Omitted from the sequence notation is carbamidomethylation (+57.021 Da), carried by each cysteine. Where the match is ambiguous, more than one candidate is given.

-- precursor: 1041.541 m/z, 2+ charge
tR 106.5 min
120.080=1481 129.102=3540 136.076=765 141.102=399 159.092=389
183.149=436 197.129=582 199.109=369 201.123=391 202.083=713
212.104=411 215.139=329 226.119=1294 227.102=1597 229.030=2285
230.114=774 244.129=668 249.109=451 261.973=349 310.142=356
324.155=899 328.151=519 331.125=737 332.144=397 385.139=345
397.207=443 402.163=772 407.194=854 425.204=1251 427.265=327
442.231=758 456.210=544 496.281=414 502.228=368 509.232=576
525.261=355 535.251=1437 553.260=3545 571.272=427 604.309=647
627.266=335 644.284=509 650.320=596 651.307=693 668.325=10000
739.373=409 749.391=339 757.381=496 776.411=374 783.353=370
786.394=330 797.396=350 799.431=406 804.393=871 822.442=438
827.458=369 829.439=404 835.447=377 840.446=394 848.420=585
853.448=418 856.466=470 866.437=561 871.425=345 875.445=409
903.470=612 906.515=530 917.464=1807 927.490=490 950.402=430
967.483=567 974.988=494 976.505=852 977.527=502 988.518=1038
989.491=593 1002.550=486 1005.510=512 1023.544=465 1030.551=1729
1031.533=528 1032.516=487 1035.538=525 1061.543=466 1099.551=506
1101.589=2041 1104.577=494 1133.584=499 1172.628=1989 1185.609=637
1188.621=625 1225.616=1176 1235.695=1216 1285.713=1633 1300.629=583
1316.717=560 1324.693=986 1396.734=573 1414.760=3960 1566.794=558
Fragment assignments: y2 +QP 244.129, y5 +PET 571.272, y6 +P 668.325, b5 604.309, b7 +EA 804.393, b8 +I 917.464, b9 +L 1030.551, b10 +A 1101.589, b11 +A 1172.628, b12 +L 1285.713, b13 +E 1414.760, y2-NH3 227.102, y3-NH3 328.151, y4-H2O 456.210, y5-H2O 553.260, y6-H2O 650.320, b2-NH3 226.119, b13-H2O 1396.734, internal TQ-H2O 212.104, internal TQ 230.114, internal EPP 324.155, internal PPET 425.204, immonium F 120.080
Peptide: KNVFDEAILAALEPPETQP
Certainty: 0.99
Modified residues: none | Molecular formula: C94H148N22O31 | Explained intensity: 46% | From protein: Isoform 1 of Cell division control protein 42 homolog (CDC42, P60953-1) | Residues: 166-184 | Species: Homo sapiens | Neutral mass: 2081.067 Da | Order not shown by the fragments: K1-D5, E6-A7, P15-T17, Q18-P19

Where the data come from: In terms of species, the sample is from Homo sapiens. Sample details: material: frontal cortex; clinical group: Alzheimer's disease. enzyme=Lys-N. Acquisition: HCD on Orbitrap Eclipse.